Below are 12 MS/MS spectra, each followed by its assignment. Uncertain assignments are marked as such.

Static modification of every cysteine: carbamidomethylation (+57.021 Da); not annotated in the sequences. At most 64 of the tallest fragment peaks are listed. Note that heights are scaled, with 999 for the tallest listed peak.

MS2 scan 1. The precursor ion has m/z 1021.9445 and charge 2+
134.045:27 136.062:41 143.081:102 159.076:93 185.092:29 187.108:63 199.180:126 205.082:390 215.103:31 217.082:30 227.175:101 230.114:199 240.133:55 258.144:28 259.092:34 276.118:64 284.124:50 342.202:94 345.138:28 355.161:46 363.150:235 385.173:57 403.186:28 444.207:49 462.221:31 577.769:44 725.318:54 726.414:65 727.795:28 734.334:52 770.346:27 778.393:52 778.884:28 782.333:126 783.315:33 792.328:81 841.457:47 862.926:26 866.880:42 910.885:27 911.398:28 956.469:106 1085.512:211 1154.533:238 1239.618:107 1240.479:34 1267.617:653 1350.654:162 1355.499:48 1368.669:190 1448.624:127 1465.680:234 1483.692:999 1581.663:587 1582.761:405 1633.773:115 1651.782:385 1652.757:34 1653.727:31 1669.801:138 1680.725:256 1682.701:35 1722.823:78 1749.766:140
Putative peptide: LLDVERDDES(+79.97)LTDVSAAD
ID confidence: 99%
Modifications: phosphorylation on S10 | Calculated monoisotopic mass: 2041.8729 Da | Intensity explained: 75%
Annotation:
mz,ion
134.045,y1+
205.082,y2+
276.118,y3+
363.150,y4+
462.221,y5+
227.175,b2+
342.202,b3+
726.414,b6+
956.469,b8+
1085.512,b9+
1581.663,b13+
1680.725,b14+
345.138,y4-H2O+
444.207,y5-H2O+
1154.533,b10-H3PO4+
577.769,b10-H3PO4++
1267.617,b11-H3PO4+
1368.669,b12-H3PO4+
1448.624,b12-H2O+
725.318,b12-NH3++
1483.692,b13-H3PO4+
782.333,b13-H2O++
1582.761,b14-H3PO4+
1669.801,b15-H3PO4+
1749.766,b15-H2O+
911.398,b16-NH3++
199.180,a2+
143.081,int(AA)
159.076,int(SA)
187.108,int(VS)
215.103,int(DV)
217.082,int(TD)
230.114,int(SAA)
240.133,int(VSA-H2O)
258.144,int(VSA)

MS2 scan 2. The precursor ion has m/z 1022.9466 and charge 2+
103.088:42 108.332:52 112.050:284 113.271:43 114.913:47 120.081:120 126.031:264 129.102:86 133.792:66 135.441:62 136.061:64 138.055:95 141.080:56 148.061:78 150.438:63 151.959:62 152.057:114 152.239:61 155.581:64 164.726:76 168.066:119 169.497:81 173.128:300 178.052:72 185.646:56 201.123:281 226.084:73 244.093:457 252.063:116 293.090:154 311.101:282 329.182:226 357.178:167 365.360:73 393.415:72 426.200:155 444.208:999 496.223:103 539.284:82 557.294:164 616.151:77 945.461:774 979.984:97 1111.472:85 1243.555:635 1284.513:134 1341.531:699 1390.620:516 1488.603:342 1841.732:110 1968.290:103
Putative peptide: SIQDIFGGDS(+79.97)PRGESTGLE
ID confidence: 90%
Modifications: phosphorylation on S10 | Calculated monoisotopic mass: 2043.8786 Da | Intensity explained: 65%
Annotation:
mz,ion
148.061,y1+
945.461,y9+
1284.513,y12+
1341.531,y13+
1488.603,y14+
201.123,b2+
329.182,b3+
444.208,b4+
557.294,b5+
1243.555,y13-H3PO4+
1390.620,y14-H3PO4+
426.200,b4-H2O+
539.284,b5-H2O+
173.128,a2+
244.093,int(QD)
357.178,int(IQD)
120.081,immonium F

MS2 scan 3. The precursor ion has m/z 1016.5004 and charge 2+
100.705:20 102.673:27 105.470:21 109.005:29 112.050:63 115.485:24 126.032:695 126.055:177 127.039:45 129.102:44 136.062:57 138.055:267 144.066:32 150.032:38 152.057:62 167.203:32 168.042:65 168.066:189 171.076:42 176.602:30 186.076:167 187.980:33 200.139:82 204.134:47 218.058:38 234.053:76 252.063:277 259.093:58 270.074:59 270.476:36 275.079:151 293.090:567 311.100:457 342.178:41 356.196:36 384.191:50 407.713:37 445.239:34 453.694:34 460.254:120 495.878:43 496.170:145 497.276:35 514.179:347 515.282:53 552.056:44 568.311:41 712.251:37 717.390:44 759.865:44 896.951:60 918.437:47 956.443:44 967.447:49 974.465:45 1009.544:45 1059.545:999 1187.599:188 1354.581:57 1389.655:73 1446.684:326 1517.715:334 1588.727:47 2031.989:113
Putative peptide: VGSTGIAGSDGAP(+15.99)GTAGSLGAQGK
ID confidence: 35%
Annotation:
mz,ion
204.134,y2+
460.254,y5+
717.390,y8+
1059.545,y12+
1187.599,y14+
1389.655,y16+
1446.684,y17+
1517.715,y18+
515.282,b6+
384.191,b5-H2O+
497.276,b6-H2O+
568.311,b7-H2O+
129.102,a2+
2031.989,p+

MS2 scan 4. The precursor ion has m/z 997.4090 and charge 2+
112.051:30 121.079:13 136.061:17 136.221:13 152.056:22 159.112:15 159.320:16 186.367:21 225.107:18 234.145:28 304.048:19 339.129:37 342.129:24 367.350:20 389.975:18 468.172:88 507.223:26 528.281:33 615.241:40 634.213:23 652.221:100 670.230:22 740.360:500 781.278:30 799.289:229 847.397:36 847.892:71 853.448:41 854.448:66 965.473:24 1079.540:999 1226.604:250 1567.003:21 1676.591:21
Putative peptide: DSS(+79.97)GPDEFPELPDFFSK
ID confidence: 75%
Close rivals: DS(+79.97)SGPDEFPELPDFFSK (prob. 15%)
The doubt is over which residue is modified.
Annotation, assuming the first:
mz,ion
234.145,y2+
528.281,y4+
740.360,y6+
853.448,y7+
1079.540,y9+
1226.604,y10+
847.397,y15-H3PO4++
670.230,b7-H3PO4+
342.129,int(PDE)
507.223,int(PDFF)
847.892,y15-H3PO4++ isotope

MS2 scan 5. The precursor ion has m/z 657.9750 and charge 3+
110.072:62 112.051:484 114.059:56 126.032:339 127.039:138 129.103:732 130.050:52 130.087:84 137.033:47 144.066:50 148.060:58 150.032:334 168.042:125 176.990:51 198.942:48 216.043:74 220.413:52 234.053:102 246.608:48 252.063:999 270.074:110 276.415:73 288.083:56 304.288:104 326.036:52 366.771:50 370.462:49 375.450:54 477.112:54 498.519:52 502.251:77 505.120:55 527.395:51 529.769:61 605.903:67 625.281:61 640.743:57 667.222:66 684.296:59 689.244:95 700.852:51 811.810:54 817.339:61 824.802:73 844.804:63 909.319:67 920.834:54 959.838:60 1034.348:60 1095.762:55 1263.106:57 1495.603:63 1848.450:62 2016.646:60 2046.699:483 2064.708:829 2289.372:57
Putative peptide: KKQGGLACCTSSNTTDDK isolated at M+1
ID confidence: 45%
Close rivals: FM(+15.99)MNAMNRLGCSINPAK isolated at M+1 (prob. 10%)
Different peptides fit this precursor.
Annotation, assuming the first:
mz,ion
129.103,b2++
502.251,b9++
130.087,y1-NH3+

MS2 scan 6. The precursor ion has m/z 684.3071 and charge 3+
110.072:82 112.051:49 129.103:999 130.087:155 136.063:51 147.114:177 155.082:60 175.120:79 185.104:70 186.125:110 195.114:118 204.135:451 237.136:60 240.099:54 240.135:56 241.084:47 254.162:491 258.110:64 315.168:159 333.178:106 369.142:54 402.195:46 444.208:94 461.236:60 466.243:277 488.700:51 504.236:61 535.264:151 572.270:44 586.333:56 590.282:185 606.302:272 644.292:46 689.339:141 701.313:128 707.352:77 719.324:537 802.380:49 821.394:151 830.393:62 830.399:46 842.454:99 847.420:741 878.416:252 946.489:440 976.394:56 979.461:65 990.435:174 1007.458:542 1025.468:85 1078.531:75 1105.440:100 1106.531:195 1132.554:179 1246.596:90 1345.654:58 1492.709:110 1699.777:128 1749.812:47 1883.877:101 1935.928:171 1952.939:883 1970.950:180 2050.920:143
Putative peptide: PRPDS(+79.97)ATNGEVKEEQEGK
ID confidence: 95%
Modifications: phosphorylation on S5 | Calculated monoisotopic mass: 2049.9004 Da | Intensity explained: 73%
Annotation:
mz,ion
147.114,y1+
204.135,y2+
333.178,y3+
461.236,y4+
590.282,y5+
719.324,y6+
847.420,y7+
946.489,y8+
1132.554,y10+
1246.596,y11+
254.162,b2+
466.243,b4+
976.394,b9+
488.700,b9++
1105.440,b10+
129.103,y1-H2O+
130.087,y1-NH3+
186.125,y2-H2O+
315.168,y3-H2O+
444.208,y4-NH3+
572.270,y5-H2O+
701.313,y6-H2O+
830.393,y7-NH3+
1699.777,y16-H3PO4+
237.136,b2-NH3+
535.264,b5-H3PO4+
606.302,b6-H3PO4+
707.352,b7-H3PO4+
821.394,b8-H3PO4+
878.416,b9-H3PO4+
1007.458,b10-H3PO4+
504.236,b10-H3PO4++
1106.531,b11-H3PO4+
1492.709,b14-H3PO4+
1749.812,b16-H3PO4+
2050.920,p+
240.099,int(EQ-H2O)
258.110,int(EQ)

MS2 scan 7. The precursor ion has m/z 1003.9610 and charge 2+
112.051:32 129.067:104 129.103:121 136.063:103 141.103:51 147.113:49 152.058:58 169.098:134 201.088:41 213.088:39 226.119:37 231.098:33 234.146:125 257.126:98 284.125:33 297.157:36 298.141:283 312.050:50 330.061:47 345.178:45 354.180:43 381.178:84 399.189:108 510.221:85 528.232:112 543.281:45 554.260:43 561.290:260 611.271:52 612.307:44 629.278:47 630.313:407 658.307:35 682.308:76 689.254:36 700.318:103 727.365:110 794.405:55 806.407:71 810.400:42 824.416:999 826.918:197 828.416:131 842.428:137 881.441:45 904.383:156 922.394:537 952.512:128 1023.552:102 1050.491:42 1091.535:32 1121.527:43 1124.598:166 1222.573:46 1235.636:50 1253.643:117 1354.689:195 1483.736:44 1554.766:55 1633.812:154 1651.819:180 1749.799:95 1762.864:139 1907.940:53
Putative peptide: GAQPAETETAKPPS(+79.97)PTESK isolated at M+1
ID confidence: 99%
Modifications: phosphorylation on S14 | Calculated monoisotopic mass: 2004.9041 Da | Intensity explained: 74%
Annotation:
mz,ion
147.113,y1+
234.146,y2+
561.290,y5+
922.394,y8+
1050.491,y9+
1121.527,y10+
1222.573,y11+
1749.799,y16+
129.067,b2+
257.126,b3+
354.180,b4+
554.260,b6+
129.103,y1-H2O+
345.178,y3-H2O+
543.281,y5-H2O+
630.313,y6-H3PO4+
727.365,y7-H3PO4+
824.416,y8-H3PO4+
904.383,y8-H2O+
952.512,y9-H3PO4+
1023.552,y10-H3PO4+
1124.598,y11-H3PO4+
1253.643,y12-H3PO4+
1354.689,y13-H3PO4+
1483.736,y14-H3PO4+
1554.766,y15-H3PO4+
1651.819,y16-H3PO4+
141.103,int(PA-CO)
169.098,int(PA)
201.088,int(AE)
213.088,int(ET-H2O)
226.119,int(QP)
231.098,int(ET)
297.157,int(AQP)
298.141,int(PAE)
399.189,int(PAET)
528.232,int(PAETE)
629.278,int(PAETET)
689.254,int(PPS(+79.97)PTE)

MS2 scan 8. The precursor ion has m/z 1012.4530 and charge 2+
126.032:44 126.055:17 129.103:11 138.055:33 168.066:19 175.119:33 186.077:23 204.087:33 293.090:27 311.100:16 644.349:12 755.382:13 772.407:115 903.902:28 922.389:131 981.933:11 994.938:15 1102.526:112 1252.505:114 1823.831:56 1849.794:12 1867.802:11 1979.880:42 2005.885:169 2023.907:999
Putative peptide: AEQQQSIDTNDQAQVGNR and a sodium ion in place of a proton (+21.982 Da), position not fixed by the fragments
ID confidence: 40%
Annotation:
mz,ion
175.119,y1+
644.349,y6+
772.407,y7+
1102.526,y10+
1823.831,y16+
922.389,b8+
1252.505,b11+
1849.794,b17+
755.382,y7-NH3+
903.902,y16-NH3++
2023.907,p+

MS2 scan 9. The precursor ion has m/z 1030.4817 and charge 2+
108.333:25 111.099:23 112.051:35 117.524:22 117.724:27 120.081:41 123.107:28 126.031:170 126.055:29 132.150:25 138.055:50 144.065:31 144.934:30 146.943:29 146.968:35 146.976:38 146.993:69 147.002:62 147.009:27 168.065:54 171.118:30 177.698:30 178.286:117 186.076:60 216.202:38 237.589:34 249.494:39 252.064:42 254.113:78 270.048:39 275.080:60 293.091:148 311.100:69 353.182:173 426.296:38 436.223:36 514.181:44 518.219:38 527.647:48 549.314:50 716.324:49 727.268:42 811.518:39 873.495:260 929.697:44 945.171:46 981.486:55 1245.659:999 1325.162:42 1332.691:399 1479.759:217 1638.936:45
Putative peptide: S(+79.97)PSVEFSPSSTPQVQFVR isolated at M+1
ID confidence: 75%
Close rivals: SPS(+79.97)VEFSPSSTPQVQFVR isolated at M+1 (prob. 10%)
The doubt is over which residue is modified.
Annotation, assuming the first:
mz,ion
549.314,y4+
873.495,y7+
1245.659,y11+
1332.691,y12+
1479.759,y13+
727.268,b6+
254.113,b3-H3PO4+
353.182,b4-H3PO4+
716.324,b7-H3PO4+
120.081,immonium F

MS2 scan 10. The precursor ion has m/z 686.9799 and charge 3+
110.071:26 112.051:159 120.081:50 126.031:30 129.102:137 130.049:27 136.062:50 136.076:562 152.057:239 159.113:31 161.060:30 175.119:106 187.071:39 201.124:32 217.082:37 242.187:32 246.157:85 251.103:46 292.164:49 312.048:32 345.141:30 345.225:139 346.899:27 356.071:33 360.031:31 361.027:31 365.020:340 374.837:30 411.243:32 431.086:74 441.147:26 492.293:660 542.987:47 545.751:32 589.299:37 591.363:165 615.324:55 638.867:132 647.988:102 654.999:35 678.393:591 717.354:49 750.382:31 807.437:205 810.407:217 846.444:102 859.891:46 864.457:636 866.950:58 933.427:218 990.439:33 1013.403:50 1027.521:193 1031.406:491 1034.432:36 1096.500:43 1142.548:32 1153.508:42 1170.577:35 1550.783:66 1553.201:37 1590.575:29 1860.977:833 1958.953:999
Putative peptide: KYS(+79.97)LDQTDYGESVFVAR isolated at M+1
ID confidence: 98%
Modifications: phosphorylation on S3 | Calculated monoisotopic mass: 2056.9143 Da | Intensity explained: 52%
Annotation:
mz,ion
175.119,y1+
246.157,y2+
345.225,y3+
492.293,y4+
591.363,y5+
678.393,y6+
807.437,y7+
864.457,y8+
1027.521,y9+
1142.548,y10+
292.164,b2+
1031.406,b8+
846.444,y8-H2O+
589.299,b5-H3PO4+
717.354,b6-H3PO4+
933.427,b8-H3PO4+
1013.403,b8-H2O+
1096.500,b9-H3PO4+
1153.508,b10-H3PO4+
187.071,int(GE)
217.082,int(TD)
345.141,int(DQT)
120.081,immonium F
136.076,immonium Y

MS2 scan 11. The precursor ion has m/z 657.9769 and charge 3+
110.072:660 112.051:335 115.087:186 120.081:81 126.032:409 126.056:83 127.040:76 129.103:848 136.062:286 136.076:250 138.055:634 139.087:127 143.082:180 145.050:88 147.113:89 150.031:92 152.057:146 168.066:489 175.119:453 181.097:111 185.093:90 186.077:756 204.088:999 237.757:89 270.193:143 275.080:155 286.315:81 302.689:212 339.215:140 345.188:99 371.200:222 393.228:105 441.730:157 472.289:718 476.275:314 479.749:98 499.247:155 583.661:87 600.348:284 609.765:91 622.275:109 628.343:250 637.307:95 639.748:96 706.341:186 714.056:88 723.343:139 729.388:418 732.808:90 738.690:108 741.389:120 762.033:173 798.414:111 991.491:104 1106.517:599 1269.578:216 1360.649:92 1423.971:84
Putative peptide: RLS(+79.97)HKYDDFEQPTVR isolated at M+1
ID confidence: 99%
Modifications: phosphorylation on S3 | Calculated monoisotopic mass: 1969.9047 Da | Intensity explained: 36%
Annotation:
mz,ion
175.119,y1+
472.289,y4+
600.348,y5+
729.388,y6+
991.491,y8+
1106.517,y9+
1269.578,y10+
270.193,b2+
339.215,b3-H3PO4+
476.275,b4-H3PO4+
302.689,b5-H3PO4++
441.730,b7-H3PO4++
499.247,b8-H3PO4++
637.307,b10-H3PO4++
110.072,immonium H
120.081,immonium F
136.076,immonium Y

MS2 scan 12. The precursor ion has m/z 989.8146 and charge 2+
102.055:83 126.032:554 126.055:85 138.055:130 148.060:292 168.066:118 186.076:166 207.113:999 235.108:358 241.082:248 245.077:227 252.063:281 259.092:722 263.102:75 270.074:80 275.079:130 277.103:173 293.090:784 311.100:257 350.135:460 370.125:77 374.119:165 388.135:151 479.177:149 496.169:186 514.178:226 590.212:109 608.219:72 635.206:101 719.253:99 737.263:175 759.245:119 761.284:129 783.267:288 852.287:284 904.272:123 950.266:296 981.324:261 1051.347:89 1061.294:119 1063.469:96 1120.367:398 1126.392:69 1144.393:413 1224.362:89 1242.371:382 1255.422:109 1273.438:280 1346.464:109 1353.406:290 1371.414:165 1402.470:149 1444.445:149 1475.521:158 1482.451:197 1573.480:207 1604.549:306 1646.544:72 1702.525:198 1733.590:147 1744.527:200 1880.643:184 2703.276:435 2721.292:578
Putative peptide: no peptide assigned

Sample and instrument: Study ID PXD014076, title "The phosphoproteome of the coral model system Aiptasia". Sample source (organism): Exaiptasia diaphana. Proteins were digested with trypsin. Note that fragments of known charge are reported as if singly charged.